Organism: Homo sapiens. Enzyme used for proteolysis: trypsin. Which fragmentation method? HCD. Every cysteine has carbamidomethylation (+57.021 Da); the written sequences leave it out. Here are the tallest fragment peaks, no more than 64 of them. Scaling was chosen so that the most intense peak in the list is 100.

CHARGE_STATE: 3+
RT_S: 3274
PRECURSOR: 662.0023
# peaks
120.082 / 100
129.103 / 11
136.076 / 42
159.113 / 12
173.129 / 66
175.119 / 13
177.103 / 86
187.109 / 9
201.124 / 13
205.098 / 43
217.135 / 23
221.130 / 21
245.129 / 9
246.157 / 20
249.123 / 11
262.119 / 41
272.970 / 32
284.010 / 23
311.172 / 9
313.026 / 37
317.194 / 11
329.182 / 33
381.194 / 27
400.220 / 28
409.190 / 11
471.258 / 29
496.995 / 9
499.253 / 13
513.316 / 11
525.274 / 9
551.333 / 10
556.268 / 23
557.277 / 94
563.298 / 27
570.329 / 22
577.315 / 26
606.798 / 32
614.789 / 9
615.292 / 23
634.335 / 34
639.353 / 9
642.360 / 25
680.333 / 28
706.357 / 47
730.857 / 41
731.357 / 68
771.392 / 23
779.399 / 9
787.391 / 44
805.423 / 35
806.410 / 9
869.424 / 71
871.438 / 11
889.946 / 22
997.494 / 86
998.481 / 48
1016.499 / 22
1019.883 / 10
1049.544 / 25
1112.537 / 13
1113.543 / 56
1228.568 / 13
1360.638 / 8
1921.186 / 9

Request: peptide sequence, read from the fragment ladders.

The uncharged mass of the precursor at m/z 662.0023 (3+) is 1982.985 Da.

y-ion series, C-terminus onward, starting at 19.018 (water plus a proton):
y1 175.119: +156.101 = R
y2 246.157: +71.038 = A
y3 317.194: +71.037 = A
y5 577.315: +260.121 = tentatively L/I + M(+15.99), or P + Y, order unknown
y6 706.357: +129.042 = E
y7 869.424: +163.067 = Y
y8 1016.499: +147.075 = F
y9 1113.543: +97.044 = P
y10 1228.568: +115.025 = D
Gap from the last y ion to MH+: 755.42 = a gap, left open

From the N-terminus, the b series, with one proton (1.007) as its origin:
b2 201.124: +200.117 = tentatively L/I + S, or T + V, order unknown
b3 329.182: +128.058 = Q
b4 400.220: +71.038 = A
b5 471.258: +71.038 = A
b6 570.329: +99.071 = V

Given the precursor mass, the b ion at 570.329 and the y ion at 1228.568 break bonds that are 186.10 apart: tentatively S + V, order unknown

Partial sequence: {200.117}QAAV{186.10}DPFYE{260.121}AAR.

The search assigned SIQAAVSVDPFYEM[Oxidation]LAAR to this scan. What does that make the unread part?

- SI: calculated 200.116, observed 200.117
- SV: calculated 186.100, observed 186.10
- M[Oxidation]L: calculated 260.119, observed 260.121
The whole peptide comes to 1982.977 Da, against 1982.985 measured.

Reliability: confident, 99%
Peak assignments: 120.082 immonium F, 557.277 y9++, 869.424 y7+, 173.129 a2+, 1113.543 y9+, 998.481 y8-H2O+, 706.357 y6+, 136.076 immonium Y, 805.423 y7-CH4SO+, 329.182 b3+, 471.258 b5+, 400.220 b4+, 577.315 y5+, 1049.544 y9-CH4SO+, 642.360 y6-CH4SO+, 217.135 internal PF-CO, 570.329 b6+, 1016.499 y8+, 246.157 y2+, 1228.568 y10+, 175.119 y1+, 201.124 b2+, 159.113 internal VS-CO, 317.194 y3+, 513.316 y5-CH4SO+, 245.129 internal PF, 187.109 internal VS, 614.789 y10++, 525.274 y9-CH4SO++, 639.353 b7-H2O+, 311.172 b3-H2O+